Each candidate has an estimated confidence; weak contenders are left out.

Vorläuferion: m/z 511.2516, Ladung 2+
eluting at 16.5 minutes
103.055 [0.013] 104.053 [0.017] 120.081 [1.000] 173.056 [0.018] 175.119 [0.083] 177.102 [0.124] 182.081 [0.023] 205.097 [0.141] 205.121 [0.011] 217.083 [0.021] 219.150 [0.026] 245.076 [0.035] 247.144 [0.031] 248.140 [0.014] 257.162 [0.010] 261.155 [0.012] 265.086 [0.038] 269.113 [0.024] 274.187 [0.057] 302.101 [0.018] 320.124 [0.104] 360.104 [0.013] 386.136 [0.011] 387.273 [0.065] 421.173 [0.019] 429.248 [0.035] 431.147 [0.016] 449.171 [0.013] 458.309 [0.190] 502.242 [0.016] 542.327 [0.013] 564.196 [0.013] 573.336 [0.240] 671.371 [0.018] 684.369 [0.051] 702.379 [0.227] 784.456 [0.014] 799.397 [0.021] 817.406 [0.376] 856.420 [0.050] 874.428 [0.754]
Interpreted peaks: y_1 175.12, y_2 274.19, y_3 387.27, y_4 458.31, y_5 573.34, y_6 702.38, y_7 817.41, y_8 874.43, b_2 205.10, b_3 320.12, b_4 449.17, b_5 564.20, y_2-NH3 257.16, y_6-H2O 684.37, y_7-H2O 799.40, y_8-H2O 856.42, a_2 177.10, a_4 421.17, prec-H2O^2+ 502.24, int GD 173.06, int DE-CO 217.08, int DE 245.08, int GDE 302.10, int DED 360.10, immonium F 120.08
ID: FGDEDALVR
How sure: 0.99
Modifications: none
Theoretical neutral mass: 1020.4876 Da
Precursor mass error: +1.0 ppm
Observed mass: 1020.489 Da

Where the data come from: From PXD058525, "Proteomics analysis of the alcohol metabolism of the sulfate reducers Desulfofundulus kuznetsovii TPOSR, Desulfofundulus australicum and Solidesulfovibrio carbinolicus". Conditions of this sample: organism: Desulfofundulus kuznetsovii; strain: TPOSR; material: cells; genotype: wild type; treatment: electron donor: lactate (control); dose: 20 mM; time: mid-exponential phase; setting: 55 °C. Proteins were proteolysed with trypsin. MS2 spectra: HCD, acquired on Orbitrap Exploris 480.